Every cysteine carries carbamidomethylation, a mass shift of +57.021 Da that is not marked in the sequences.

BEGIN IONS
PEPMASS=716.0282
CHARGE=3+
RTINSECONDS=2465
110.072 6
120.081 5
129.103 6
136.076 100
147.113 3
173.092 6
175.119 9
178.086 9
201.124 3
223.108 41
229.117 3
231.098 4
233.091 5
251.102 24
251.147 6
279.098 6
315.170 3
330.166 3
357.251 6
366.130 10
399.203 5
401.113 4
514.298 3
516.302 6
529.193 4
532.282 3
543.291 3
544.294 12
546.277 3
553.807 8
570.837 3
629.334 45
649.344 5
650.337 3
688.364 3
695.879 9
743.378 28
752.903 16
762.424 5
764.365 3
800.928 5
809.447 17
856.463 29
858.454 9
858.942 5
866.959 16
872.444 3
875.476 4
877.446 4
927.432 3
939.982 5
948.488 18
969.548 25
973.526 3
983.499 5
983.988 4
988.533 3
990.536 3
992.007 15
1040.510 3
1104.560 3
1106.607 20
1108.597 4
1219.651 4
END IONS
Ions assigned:
| m/z | ion |
|---|---|
| 175.119 | y1 |
| 532.282 | y5 |
| 629.334 | y6 |
| 315.170 | y6++ |
| 743.378 | y7 |
| 856.463 | y8 |
| 969.548 | y9 |
| 1106.607 | y10 |
| 553.807 | y10++ |
| 695.879 | y13++ |
| 752.903 | y14++ |
| 809.447 | y15++ |
| 866.959 | y16++ |
| 948.488 | y17++ |
| 992.007 | y18++ |
| 251.102 | b2 |
| 529.193 | b4 |
| 800.928 | y15-NH3++ |
| 939.982 | y17-NH3++ |
| 983.499 | y18-NH3++ |
| 233.091 | b2-H2O |
| 223.108 | a2 |
| 201.124 | int(DL-CO) |
| 229.117 | int(DL) |
| 279.098 | int(YD) |
| 366.130 | int(SYD) |
| 110.072 | H immonium |
| 136.076 | Y immonium |
What it could be:
* YSYDLNGNLHLLNPGNSVR (99%)
Modifications: none | Monoisotopic mass: 2145.0603 Da | Matched intensity: 75% | Observed mass: 2145.063 Da | Residues whose order the peaks leave open: G7-L9, G15-V18

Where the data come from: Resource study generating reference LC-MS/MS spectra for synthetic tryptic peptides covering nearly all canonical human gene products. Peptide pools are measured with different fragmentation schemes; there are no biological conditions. Recorded for this sample: run type: standard. Ion dissociation was performed by HCD. The peptides are synthetic standards.